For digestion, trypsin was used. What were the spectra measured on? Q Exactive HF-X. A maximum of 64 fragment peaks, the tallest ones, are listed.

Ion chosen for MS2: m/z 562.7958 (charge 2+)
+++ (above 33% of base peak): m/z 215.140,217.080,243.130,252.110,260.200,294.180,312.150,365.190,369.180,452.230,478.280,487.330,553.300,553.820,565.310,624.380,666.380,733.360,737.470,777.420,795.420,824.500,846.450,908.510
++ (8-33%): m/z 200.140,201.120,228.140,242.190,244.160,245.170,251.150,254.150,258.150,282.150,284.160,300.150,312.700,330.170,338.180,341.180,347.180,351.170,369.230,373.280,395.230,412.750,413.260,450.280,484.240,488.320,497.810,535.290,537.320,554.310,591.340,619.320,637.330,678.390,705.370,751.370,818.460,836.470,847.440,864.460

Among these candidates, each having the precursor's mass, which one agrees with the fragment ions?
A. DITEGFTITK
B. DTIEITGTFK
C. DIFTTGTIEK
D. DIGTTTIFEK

Select B (DTIEITGTFK).

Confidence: 0.99
Peak labels: 217.080 b(2); 294.180 y(2); 312.150 b(3)-H2O; 330.170 b(3); 395.230 y(3); 535.290 y(5)-H2O; 553.300 y(5); 666.380 y(6); 777.420 y(7)-H2O; 795.420 y(7); 908.510 y(8)